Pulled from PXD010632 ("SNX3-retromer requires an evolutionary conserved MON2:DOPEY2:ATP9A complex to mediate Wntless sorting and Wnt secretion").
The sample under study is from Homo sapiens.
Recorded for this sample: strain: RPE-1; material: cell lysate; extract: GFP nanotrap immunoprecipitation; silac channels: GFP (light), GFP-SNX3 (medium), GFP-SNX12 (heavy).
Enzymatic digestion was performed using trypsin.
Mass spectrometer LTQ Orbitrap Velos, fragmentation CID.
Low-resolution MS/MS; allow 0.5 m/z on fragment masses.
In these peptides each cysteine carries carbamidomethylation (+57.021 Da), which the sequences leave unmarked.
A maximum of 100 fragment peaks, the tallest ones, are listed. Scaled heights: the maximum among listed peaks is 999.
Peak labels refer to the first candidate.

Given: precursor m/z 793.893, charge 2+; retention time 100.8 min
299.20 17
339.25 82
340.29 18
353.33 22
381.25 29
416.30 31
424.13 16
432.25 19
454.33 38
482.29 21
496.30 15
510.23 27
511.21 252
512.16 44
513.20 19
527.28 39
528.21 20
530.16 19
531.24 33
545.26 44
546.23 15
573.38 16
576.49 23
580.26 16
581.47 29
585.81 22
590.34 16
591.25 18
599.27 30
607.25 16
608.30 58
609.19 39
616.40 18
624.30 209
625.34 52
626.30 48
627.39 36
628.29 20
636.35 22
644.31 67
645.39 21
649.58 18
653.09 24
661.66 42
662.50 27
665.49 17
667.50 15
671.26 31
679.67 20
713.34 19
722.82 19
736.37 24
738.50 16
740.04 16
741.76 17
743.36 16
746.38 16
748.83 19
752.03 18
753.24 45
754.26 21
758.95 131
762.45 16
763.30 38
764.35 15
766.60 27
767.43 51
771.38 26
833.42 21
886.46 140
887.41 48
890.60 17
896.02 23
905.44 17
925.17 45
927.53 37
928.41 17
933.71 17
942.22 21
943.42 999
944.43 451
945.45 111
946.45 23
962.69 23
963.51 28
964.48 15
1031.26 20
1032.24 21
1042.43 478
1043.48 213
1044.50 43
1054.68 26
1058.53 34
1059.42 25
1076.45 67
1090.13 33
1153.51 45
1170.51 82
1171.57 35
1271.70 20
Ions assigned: y3 at 339.25; y4 at 454.33; y5 at 511.21; y6 at 624.30; y7 at 771.38; y8 at 886.46; y9 at 943.42; y10 at 1042.43; y11 at 1170.51; y12 at 1271.70; b5 at 545.26; b6 at 644.31; b9 at 963.51; b10 at 1076.45; y11-NH3 at 1153.51; b5-H2O at 527.28; b10-H2O at 1058.53; y5+i at 512.16; b5+i at 546.23; y6+i at 625.34; b6+i at 645.39; y8+i at 887.41; y9+i at 944.43; b9+i at 964.48; y10+i at 1043.48; y11+i at 1171.57
Proposed sequence: LDSTQVGDFLGDSAR[Label:13C(6)]
Conf.: 99%
PTMs: a heavy SILAC label on R15; Calculated monoisotopic mass: 1585.7679 Da; Explained intensity: 64%; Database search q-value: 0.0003; Precursor neutral mass: 1585.771 Da